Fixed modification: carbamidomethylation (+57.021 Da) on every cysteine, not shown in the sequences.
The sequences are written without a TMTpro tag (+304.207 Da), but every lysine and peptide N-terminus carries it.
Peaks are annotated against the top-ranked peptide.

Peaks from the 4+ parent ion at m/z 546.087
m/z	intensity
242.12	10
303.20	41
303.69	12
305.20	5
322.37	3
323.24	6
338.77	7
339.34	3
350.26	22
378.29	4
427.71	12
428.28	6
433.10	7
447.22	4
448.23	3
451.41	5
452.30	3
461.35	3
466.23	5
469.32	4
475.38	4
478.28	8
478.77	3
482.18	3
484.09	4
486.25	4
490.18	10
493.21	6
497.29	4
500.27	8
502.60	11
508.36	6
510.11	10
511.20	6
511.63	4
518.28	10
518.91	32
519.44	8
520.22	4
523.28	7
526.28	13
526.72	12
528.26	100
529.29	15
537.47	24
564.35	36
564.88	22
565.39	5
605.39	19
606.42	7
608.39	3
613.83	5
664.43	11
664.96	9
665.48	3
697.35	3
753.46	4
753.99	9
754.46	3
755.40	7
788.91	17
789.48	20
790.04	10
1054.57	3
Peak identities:
* 451.41 = y1
* 508.36 = y2
* 605.39 = y3
* 303.20 = y3^2
* 789.48 = y5
* 564.35 = y8^2
* 613.83 = y9^2
* 664.43 = y10^2
* 608.39 = b3
* 755.40 = b4
* 1054.57 = b7
* 528.26 = b7^2
* 753.46 = b11^2
* 788.91 = b12^2
* 490.18 = y2-H2O
* 518.91 = b7-H2O^2
* 606.42 = y3 13C
First choice: GFVFVTVPQLLAPGK
Confidence: 0.99
Modified residues: only the fixed ones | Formula: C93[13C]14H171N19[15N]4O24 | Calculated monoisotopic mass: 2180.3218 Da | Explained intensity: 48% | Cleavages seen: 10 of 14 | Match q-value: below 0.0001 | Source protein: Deacetylase (Secreted protein) (KY5_6402c, A0A291QHY7) | Residues: 252-266 | Organism: Streptomyces formicae | Measured neutral mass: 2180.319 Da | Stretches of unproven order: G1-V3, P8-L10

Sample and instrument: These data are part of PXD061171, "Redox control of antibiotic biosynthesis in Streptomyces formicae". The sample was prepared from Streptomyces formicae. The sample: material: whole-cell biomass; medium: SFM agar; time: 5 days growth. Digestion enzyme: trypsin. Acquired on Orbitrap Eclipse with CID. MS2 resolution: low (0.5 m/z tolerance).